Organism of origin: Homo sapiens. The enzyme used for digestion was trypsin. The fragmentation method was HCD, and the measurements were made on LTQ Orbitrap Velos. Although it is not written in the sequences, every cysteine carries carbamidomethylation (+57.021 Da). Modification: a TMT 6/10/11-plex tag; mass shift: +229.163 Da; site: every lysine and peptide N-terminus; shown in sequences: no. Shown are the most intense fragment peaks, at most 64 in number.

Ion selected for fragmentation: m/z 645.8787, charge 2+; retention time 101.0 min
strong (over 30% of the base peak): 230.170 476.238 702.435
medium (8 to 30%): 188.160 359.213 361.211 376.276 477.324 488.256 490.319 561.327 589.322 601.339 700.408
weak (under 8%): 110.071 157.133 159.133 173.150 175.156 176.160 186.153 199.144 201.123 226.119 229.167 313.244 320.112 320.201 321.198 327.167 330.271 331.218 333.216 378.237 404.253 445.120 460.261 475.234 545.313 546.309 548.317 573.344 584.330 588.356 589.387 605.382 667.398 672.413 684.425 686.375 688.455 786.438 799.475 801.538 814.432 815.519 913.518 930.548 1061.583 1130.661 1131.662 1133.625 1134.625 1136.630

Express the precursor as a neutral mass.
From (m/z − 1.00728) × 2 we get 1289.743 Da.

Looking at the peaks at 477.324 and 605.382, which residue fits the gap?
The step is 128.058; glutamine (Q) has residue mass 128.059 and matches it.

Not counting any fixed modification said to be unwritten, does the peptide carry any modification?
Negative.

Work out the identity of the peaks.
{"int PQ": 226.119, "intact tag": 230.170, "int PQT": 327.167, "a(1)": 333.216, "b(1)": 361.211, "y(1)": 376.276, "b(2)": 476.238, "y(2)": 477.324, "a(3)": 561.327, "y(3)-NH3": 588.356, "b(3)": 589.322, "y(3)": 605.382, "y(4)-H2O": 684.425, "b(4)": 686.375, "y(4)": 702.435, "a(5)": 786.438, "b(5)": 814.432, "y(5)": 815.519, "y(6)-NH3": 913.518, "y(6)": 930.548}

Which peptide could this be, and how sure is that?
MDIPQTK
Est. probability: 99%

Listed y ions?
y1, y2, y3, y4, y5 and y6.

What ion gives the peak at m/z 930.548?
The m/z 930.548 peak is y(6), meaning the last 6 residues (DIPQTK), charge 1+.

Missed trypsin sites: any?
No, none.